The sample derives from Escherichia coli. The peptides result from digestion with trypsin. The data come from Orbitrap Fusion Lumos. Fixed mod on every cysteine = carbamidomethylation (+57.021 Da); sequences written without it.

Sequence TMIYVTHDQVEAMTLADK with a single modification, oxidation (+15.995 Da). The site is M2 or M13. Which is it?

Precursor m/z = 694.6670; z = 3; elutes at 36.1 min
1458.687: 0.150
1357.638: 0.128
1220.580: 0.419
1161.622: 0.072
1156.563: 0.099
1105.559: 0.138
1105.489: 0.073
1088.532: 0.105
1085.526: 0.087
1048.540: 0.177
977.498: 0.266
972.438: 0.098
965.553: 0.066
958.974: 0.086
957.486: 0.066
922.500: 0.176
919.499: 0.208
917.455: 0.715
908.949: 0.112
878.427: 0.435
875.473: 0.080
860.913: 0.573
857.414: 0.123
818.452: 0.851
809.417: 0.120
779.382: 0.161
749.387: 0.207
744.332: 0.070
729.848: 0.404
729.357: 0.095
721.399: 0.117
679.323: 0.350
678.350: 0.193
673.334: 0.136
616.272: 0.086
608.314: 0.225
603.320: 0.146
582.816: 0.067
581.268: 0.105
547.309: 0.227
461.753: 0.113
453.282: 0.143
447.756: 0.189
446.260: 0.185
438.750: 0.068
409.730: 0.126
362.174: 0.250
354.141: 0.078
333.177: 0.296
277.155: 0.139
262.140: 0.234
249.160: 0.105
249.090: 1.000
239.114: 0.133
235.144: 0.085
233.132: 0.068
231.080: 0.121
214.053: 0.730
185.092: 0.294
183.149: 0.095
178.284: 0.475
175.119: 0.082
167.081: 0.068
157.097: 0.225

The signal assigned to b2 at 249.090, y15 2+ at 860.913 and y16 2+ at 917.455 is compatible with M2 and not with M13. The modification is on M2: TM(+15.99)IYVTHDQVEAMTLADK.

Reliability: 99%
Explained peaks: 262.140 [y2], 333.177 [y3], 446.260 [y4], 547.309 [y5], 678.350 [y6], 749.387 [y7], 878.427 [y8], 977.498 [y9], 1105.559 [y10], 1220.580 [y11], 1357.638 [y12], 679.323 [y12 2+], 1458.687 [y13], 729.848 [y13 2+], 779.382 [y14 2+], 860.913 [y15 2+], 917.455 [y16 2+], 249.090 [b2], 362.174 [b3], 1105.489 [b9], 1088.532 [y10-NH3], 908.949 [y16-NH3 2+], 185.092 [b2-CH4SO], 231.080 [b2-H2O], 673.334 [precursor-CH4SO 3+], 239.114 [TH internal], 249.160 [IY-CO internal], 277.155 [IY internal], 354.141 [THD internal]